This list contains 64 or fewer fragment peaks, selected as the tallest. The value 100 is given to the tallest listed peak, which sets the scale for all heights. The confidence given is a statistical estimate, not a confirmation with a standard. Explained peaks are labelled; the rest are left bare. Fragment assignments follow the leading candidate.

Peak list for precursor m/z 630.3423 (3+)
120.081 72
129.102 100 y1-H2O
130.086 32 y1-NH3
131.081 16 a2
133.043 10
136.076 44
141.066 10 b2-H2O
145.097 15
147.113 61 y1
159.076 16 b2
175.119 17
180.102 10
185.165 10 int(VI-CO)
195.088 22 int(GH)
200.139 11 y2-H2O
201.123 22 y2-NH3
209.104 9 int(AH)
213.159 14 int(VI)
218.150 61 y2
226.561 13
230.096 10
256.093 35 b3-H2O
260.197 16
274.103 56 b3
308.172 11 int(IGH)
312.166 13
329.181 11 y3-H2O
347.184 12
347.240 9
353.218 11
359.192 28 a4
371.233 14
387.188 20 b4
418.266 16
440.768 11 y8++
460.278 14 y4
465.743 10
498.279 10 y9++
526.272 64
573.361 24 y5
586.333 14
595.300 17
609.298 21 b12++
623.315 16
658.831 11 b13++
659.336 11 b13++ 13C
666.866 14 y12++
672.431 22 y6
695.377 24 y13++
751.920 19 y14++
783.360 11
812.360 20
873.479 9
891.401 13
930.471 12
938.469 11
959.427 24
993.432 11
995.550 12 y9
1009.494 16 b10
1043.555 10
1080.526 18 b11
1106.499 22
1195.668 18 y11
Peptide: ASDIIGHSLDAHVIIEAK
Match probability: 99%
PTMs: none | Molecular formula: C83H137N23O27 | Explained intensity: 59% | Protein match: Isoleucine--tRNA ligase (ileS, Q9XDB4) | Position in protein: 813-830 | Observed mass: 1888.005 Da | Order taken from the database: A1-S2, S8-L9, I15-E16

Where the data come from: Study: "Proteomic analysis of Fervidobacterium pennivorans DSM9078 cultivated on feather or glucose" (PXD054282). Species sampled: Fervidobacterium pennivorans DSM 9078. The sample: strain: DSM 9078; genome: CP003260. Digestion was done with trypsin. Acquired on Orbitrap Exploris 480.